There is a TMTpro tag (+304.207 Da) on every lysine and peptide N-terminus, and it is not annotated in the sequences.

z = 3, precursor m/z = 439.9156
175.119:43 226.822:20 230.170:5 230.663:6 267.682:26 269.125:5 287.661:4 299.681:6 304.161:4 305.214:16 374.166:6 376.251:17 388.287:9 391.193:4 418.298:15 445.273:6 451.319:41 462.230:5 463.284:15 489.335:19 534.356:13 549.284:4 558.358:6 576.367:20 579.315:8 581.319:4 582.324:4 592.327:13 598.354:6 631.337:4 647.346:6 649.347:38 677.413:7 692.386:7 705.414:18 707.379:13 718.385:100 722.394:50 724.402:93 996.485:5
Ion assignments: 451.32 is y1, 598.35 is y2, 299.68 is y2(2+), 376.25 is b1, 463.28 is b2, 592.33 is b3, 649.35 is b4, 534.36 is y2-CH4SO, 267.68 is y2-CH4SO(2+), 445.27 is b2-H2O, 631.34 is b4-H2O, 305.21 is cleaved tag
Top candidate: ASEGAM(+15.99)K
Estimated confidence: 99%
Other candidates: none found
Modifications: oxidation on M6 | Calculated mass: 1316.7255 Da | Source protein: Glyceraldehyde-3-phosphate dehydrogenase (gapdh, Q6MP20) | Position in protein: 264-270 | Species: Bdellovibrio bacteriovorus | Observed mass: 1316.725 Da | Residues whose order the peaks leave open: none

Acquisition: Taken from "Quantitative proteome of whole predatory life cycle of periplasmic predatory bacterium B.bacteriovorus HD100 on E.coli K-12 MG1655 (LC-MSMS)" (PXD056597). The sample was taken from Bdellovibrio bacteriovorus HD100. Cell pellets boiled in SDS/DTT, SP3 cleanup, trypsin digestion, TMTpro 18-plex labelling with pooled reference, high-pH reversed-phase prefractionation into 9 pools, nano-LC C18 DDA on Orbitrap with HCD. Sample details: strain: HD100 and K-12 MG1655; material: cell pellet; genotype: wild type; medium: Ca/HEPES buffer. Proteins were proteolysed with trypsin. Mass spectrometer used: Orbitrap Fusion Lumos.